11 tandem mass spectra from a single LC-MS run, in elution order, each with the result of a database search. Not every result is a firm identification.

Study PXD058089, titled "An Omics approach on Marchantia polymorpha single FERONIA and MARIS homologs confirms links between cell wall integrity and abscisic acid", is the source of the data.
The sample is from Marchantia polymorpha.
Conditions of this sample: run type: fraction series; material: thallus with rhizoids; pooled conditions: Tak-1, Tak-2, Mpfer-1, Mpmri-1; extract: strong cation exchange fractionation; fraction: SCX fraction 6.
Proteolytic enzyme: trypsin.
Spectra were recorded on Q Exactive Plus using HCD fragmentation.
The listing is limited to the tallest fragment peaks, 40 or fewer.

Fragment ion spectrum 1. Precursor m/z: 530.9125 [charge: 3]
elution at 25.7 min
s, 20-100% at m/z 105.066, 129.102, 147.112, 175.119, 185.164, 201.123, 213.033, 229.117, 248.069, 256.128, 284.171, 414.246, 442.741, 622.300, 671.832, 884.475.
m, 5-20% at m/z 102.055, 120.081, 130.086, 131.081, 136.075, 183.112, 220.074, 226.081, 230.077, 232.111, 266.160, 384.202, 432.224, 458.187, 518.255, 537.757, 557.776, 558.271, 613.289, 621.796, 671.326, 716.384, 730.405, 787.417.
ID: SC[+57.0215]VENDPAQRPGMK picked at isotope +2
Match confidence: 99%
Molecular formula: C63H105N21O23S2
Calculated monoisotopic mass: 1587.7134 Da
Order taken from the database: S1-C2, E4-D6, Q9-R10, P11-M13
Fragment annotation: y8 2+ (442.741), b2 (248.069), y8 (884.475), y1 (147.112), y12 2+ isotope (671.832), y1-H2O (129.102), y11 2+ isotope (622.300), y11-NH3 2+ (613.289), E immonium (102.055), a2 (220.074), y4 (432.224), y11 2+ (621.796), y12 2+ (671.326), y7 (787.417), internal VEND (458.187), y1-NH3 (130.086), y6 (716.384)

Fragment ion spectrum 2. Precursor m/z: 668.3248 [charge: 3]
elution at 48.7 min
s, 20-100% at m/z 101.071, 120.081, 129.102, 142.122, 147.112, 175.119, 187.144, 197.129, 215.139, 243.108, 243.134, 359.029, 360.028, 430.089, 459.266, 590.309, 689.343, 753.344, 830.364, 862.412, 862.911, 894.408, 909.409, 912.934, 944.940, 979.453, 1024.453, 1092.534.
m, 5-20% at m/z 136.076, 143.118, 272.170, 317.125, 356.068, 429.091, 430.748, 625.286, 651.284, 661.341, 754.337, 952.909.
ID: ITGEGGAHAAIDGVGAETTM[+15.9949]K picked at isotope +1
Match confidence: 90%
Molecular formula: C82H136N24O32S
Calculated monoisotopic mass: 2000.9473 Da
Order taken from the database: G3-I11, D12-V14, G15-A16, E17-M20
Fragment annotation: b2 (215.139), a2 (187.144), y7 (753.344), y20 2+ (944.940), y19 2+ (894.408), b16 2+ (689.343), y19-CH4SO 2+ isotope (862.911), y1-H2O (129.102), y19-CH4SO 2+ (862.412), y20-CH4SO 2+ (912.934), b2-H2O (197.129), y10 (1024.453), y1 (147.112), y5 (625.286)

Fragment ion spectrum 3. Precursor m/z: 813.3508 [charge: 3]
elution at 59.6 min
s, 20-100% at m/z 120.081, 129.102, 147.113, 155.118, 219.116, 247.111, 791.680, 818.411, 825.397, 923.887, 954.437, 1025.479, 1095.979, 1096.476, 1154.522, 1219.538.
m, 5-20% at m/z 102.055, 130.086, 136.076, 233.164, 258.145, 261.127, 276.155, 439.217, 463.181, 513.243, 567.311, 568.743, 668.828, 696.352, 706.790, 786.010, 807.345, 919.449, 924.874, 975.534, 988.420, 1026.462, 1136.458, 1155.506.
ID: M[+15.9949]VSEKPMDDSFEAEEEKYEK picked at isotope +1
Match confidence: 99%
Molecular formula: C103H157N23O41S2
Calculated monoisotopic mass: 2436.0349 Da
Order taken from the database: M1-V2, S3-E4, P6-S10
Fragment annotation: a2 (219.116), y1-H2O (129.102), F immonium (120.081), y8 (1025.479), y18 2+ isotope (1096.476), y15 2+ (923.887), b2 (247.111), y6 (825.397), y7 (954.437), y9 (1154.522), y18 2+ (1095.979), precursor-CH4SO 3+ (791.680), y1 (147.113), y2 (276.155), precursor-NH3 3+ (807.345), y4 (567.311), y3 (439.217), b10 (1136.458), E immonium (102.055), b12 2+ (706.790), Y immonium (136.076), y5 (696.352), y8 2+ (513.243), b4 (463.181), y1-NH3 (130.086), y2-H2O (258.145)

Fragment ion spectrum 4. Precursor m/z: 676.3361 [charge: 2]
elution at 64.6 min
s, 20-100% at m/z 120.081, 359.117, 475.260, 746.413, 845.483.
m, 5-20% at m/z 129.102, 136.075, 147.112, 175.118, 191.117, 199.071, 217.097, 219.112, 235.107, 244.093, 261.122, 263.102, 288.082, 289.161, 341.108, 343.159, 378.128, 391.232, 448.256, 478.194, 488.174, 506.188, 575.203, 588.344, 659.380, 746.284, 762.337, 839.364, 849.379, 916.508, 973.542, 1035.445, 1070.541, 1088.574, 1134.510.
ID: FDDGAVSAISVNR picked at isotope +1
Match confidence: 99%
Molecular formula: C57H91N17O21
Calculated monoisotopic mass: 1349.6575 Da
Order taken from the database: F1-D2, G4-A5, S10-V11
Fragment annotation: y7 (746.413), F immonium (120.081), y8 (845.483), y4 (475.260), internal DDGA (359.117), internal DGA (244.093), y11 (1088.574), b2 (263.102), y6 (659.380), y1 (175.118), y10 (973.542), y5 (588.344), a2 (235.107), b5 (506.188), b3 (378.128), internal DDG (288.082), b5-H2O (488.174), internal DGAV (343.159), a5 (478.194), y2 (289.161)

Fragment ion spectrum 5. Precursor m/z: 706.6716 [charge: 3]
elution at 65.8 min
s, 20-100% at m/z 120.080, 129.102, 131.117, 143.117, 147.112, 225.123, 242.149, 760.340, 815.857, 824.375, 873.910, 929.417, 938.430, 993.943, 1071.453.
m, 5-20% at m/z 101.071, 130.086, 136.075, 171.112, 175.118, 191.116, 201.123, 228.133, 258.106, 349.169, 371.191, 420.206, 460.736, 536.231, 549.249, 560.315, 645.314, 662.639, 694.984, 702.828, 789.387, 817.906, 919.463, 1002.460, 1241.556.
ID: LQEVQDDLERVNEEASDK picked at isotope +1
Match confidence: 99%
Molecular formula: C86H141N25O37
Calculated monoisotopic mass: 2115.9920 Da
Order taken from the database: L8-E13, S16-D17
Fragment annotation: y16 2+ (938.430), b2 (242.149), y15 2+ (873.910), y14 2+ (824.375), y1 (147.112), y1-H2O (129.102), y17-NH3 2+ (993.943), y13 2+ (760.340), y14-NH3 2+ (815.857), b2-NH3 (225.123), y16-H2O 2+ (929.417), b3 (371.191), internal VQ (228.133), y12 2+ (702.828), y4 (420.206), y1-NH3 (130.086), y3 (349.169), y11 2+ (645.314), Q immonium (101.071), y5 (549.249), internal QE (258.106), y17 2+ (1002.460)

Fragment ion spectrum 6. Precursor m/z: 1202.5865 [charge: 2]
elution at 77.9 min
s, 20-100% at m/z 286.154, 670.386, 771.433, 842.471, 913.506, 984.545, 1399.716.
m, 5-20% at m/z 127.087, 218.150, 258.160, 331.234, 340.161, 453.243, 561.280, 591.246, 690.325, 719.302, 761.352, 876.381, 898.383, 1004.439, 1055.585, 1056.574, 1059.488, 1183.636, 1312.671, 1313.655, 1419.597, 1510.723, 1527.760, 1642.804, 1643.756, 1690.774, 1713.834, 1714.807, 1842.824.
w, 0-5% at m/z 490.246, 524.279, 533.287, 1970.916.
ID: VWFGAEADQSEQAAAATPNQIAK picked at isotope +1
Match confidence: 99%
Molecular formula: C105H159N29O36
Calculated monoisotopic mass: 2402.1503 Da
Order taken from the database: V1-W2, P18-Q20, A22-K23
Fragment annotation: y6 (670.386), y7 (771.433), y9 (913.506), y10 (984.545), y8 (842.471), b2 (286.154), y14 (1399.716), y11 (1055.585), y17 (1713.834), y13 (1312.671), y12 (1183.636), y16 (1642.804), b6 (690.325), y15 (1527.760), y2 (218.150), internal PNQ (340.161), b7 (761.352), b9 (1004.439), b13 (1419.597), internal PNQI (453.243), y15-NH3 (1510.723), b8 (876.381), b5 (561.280), y21 2+ (1059.488), y3 (331.234), a2 (258.160), internal PNQIA (524.279), y20 (1970.916), b4 (490.246), a5 (533.287)

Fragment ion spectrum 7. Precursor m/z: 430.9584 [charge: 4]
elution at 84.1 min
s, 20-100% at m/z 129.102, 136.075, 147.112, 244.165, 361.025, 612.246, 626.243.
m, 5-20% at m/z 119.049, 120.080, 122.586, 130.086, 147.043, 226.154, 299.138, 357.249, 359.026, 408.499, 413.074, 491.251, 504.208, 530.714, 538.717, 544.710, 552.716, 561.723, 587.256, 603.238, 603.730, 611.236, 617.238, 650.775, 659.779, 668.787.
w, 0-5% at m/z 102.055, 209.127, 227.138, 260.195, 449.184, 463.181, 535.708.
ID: YYDQAVSGISEIIPK plus a calcium ion in place of two protons (+37.947 Da), site not determined
Match confidence: 40%
Next best: other (60%)
Fragment annotation: Y immonium (136.075), y2 (244.165), y1 (147.112), y1-H2O (129.102), y2-H2O (226.154), a2 (299.138), y3 (357.249), y1-NH3 (130.086), y9 2+ (491.251), y2 2+ (122.586), y2-NH3 (227.138)

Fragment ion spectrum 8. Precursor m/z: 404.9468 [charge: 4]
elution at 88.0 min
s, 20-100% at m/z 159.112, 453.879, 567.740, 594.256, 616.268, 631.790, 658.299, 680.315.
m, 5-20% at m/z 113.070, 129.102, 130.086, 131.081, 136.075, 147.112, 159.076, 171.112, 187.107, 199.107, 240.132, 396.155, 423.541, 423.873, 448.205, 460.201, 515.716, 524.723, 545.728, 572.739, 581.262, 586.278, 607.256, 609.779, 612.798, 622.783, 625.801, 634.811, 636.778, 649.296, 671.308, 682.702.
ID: ASVPTIEYLLGC[+57.0215]GAK with a calcium ion in place of two protons (+37.947 Da) (unlocalised)
Match confidence: 40%
Next best: other (60%)
Fragment annotation: y12 2+ (680.315), y11 2+ (631.790), a2 (131.081), y10 2+ (581.262), y11-H2O 2+ (622.783), b2 (159.076), y12-H2O 2+ (671.308), y9-H2O 2+ (515.716), y9 2+ (524.723), b3-H2O (240.132), y1-H2O (129.102), Y immonium (136.075), y1 (147.112), y1-NH3 (130.086)

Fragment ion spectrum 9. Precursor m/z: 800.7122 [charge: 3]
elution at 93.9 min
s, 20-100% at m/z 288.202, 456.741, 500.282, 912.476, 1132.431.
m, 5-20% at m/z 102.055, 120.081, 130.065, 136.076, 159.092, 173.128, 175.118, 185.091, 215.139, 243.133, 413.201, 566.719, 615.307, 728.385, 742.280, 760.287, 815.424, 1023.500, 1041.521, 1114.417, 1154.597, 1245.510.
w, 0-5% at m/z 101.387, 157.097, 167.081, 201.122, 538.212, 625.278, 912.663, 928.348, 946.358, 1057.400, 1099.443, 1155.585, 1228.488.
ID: ELAGC[+57.0215]NDWEGLLEPSLDPDLR picked at isotope +1
Match confidence: 99%
Molecular formula: C103H159N27O37S
Calculated monoisotopic mass: 2398.1111 Da
Order taken from the database: E1-L2, A3-D7, W8-G10, P18-D19
Fragment annotation: y8 (912.476), y4 (500.282), y2 (288.202), y8 2+ (456.741), b10 (1132.431), y9 (1041.521), b2 (243.133), y5 (615.307), y7 (815.424), b11 (1245.510), a2 (215.139), a1 (102.055), internal PSLD (413.201), internal PS (185.091), W immonium (159.092), y1 (175.118), y6 (728.385), y10 (1154.597), b7-H2O (742.280), y9-H2O (1023.500), b10-H2O (1114.417), b7 (760.287), internal SL-CO (173.128), internal PSLDPD (625.278), internal SL (201.122), b11-NH3 (1228.488), internal PS-CO (157.097), b9-H2O (1057.400), internal PS-H2O (167.081)

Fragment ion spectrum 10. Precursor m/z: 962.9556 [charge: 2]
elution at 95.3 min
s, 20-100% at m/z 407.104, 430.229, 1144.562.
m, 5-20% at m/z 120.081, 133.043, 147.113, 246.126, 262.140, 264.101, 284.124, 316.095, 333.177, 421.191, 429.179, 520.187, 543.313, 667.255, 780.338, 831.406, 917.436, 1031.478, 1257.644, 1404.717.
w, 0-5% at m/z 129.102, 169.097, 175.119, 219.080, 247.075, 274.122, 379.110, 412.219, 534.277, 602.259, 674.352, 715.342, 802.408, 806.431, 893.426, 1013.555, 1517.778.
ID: DMC[+57.0215]LFLLNDQMLPADK picked at isotope +1
Match confidence: 99%
Molecular formula: C83H134N20O26S3
Calculated monoisotopic mass: 1922.8940 Da
Order taken from the database: D1-M2
Fragment annotation: y4 (430.229), b3 (407.104), y10 (1144.562), y9 (1031.478), y11 (1257.644), C(cam) immonium (133.043), b4 (520.187), y12 (1404.717), y5 (543.313), b6 (780.338), y2 (262.140), b5 (667.255), internal C[+57.0215]LF (421.191), internal C[+57.0215]L-CO (246.126), internal PAD (284.124), y8 (917.436), y1 (147.113), F immonium (120.081), y3 (333.177), y4-H2O (412.219), b2 (247.075), y6 (674.352), internal C[+57.0215]L (274.122), y7 (802.408), a2 (219.080), internal C[+57.0215]LFL (534.277), a3 (379.110), b7 (893.426), internal PA (169.097), y1-H2O (129.102)

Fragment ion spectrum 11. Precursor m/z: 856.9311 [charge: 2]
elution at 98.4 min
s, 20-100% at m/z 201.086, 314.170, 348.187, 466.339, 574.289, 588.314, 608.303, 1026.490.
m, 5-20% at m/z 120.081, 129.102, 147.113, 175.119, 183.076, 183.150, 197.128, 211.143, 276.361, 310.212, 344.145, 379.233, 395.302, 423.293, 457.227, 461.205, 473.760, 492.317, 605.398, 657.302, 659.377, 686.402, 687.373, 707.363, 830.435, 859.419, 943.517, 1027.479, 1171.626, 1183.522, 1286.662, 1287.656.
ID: LPVLC[+47.9847]IGDFVPYSNK
Match confidence: 90%
Molecular formula: C78H121N17O24S
Calculated monoisotopic mass: 1711.8491 Da
Order taken from the database: L1-P2, G7-D8, F9-V10, P11-Y12, S13-N14
Fragment annotation: y5 (608.303), b5 (574.289), y9 (1026.490), y3 (348.187), b6 (687.373), y1-H2O (129.102), b4 (423.293), F immonium (120.081), b8 (859.419), b3 (310.212), a6 (659.377), y1 (147.113), internal PVLC[+47.9847] (461.205), internal PV (197.128), a4 (395.302), a2 (183.150), b2 (211.143)